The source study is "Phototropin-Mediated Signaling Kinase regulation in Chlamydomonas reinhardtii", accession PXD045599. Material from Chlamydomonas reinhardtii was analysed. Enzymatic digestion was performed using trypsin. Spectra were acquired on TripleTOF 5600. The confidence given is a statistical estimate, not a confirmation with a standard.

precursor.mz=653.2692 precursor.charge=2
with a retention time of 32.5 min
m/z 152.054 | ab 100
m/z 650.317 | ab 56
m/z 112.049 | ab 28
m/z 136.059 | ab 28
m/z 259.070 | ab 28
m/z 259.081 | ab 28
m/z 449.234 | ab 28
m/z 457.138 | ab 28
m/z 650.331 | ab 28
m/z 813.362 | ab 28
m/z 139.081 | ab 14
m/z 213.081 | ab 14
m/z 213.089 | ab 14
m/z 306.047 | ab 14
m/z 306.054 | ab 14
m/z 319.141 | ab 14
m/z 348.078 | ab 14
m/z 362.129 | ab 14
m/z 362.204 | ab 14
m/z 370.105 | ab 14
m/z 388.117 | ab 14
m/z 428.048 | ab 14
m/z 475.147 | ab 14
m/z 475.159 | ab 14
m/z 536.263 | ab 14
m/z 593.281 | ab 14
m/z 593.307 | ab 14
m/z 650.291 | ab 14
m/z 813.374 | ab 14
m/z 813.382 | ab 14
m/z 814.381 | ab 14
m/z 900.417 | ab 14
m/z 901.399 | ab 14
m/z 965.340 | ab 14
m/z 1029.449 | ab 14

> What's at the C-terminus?
Lysine [K].

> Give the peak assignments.
ion	m/z
y(4)	362.204
y(5) +S	449.234
y(6) +S	536.263
y(7) +G	593.281
y(8) +G	650.317
y(9) +Y	813.374
y(10) +S	900.417
y(11) +E	1029.449
b(2)-CH4SO	213.089
b(2)-H2O	259.070
b(3)-H2O	388.117
b(4)-H2O	475.147
y(9) M+1	814.381

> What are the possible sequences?
EM(ox)ESYGGSSGASK (0.99)

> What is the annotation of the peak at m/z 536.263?
m/z 536.263 = y(6); the last 6 residues (SSGASK), charge 1+.